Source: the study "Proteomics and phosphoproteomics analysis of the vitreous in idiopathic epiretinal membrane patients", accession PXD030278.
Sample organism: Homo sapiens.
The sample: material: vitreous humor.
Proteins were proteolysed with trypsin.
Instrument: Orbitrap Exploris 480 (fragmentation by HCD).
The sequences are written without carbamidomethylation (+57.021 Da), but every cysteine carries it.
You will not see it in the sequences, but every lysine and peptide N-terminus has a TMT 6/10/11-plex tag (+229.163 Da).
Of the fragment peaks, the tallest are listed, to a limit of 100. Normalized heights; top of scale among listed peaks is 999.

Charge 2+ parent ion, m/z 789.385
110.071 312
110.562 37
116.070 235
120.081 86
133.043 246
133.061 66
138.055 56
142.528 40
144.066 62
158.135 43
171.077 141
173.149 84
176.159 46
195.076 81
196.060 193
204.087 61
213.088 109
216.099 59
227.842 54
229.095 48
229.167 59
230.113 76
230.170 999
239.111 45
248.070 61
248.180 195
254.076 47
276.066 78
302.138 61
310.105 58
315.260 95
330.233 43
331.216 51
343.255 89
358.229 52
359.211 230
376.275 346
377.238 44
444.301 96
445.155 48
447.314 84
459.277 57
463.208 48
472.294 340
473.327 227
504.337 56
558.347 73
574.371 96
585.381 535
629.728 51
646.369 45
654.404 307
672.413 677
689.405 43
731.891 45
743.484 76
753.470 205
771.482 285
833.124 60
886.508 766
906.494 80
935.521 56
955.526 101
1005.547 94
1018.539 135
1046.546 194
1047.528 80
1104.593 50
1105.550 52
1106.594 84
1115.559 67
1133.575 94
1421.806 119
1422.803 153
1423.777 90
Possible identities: {"EILSVDCSTNNP": 0.99}
Mods: only the fixed ones
Elemental formula: C62[13C]4H109N16[15N]O25S
Explained intensity: 58%
Taxon: Homo sapiens
Cleavage: one end was not made by the enzyme
Stretches of unproven order: T9-N10
Identified fragments: 116.07 y1; 133.04 immonium C(cam); 213.09 y2-NH3; 216.10 internal TN; 229.10 internal NN; 230.11 y2; 230.17 whole tag; 248.07 internal CS; 276.07 internal DC; 331.22 a1; 359.21 b1; 444.30 a2; 472.29 b2; 585.38 b3; 654.40 b4-H2O; 672.41 b4; 743.48 a5; 753.47 b5-H2O; 771.48 b5; 886.51 b6; 1018.54 a7; 1046.55 b7; 1115.56 b8-H2O; 1133.58 b8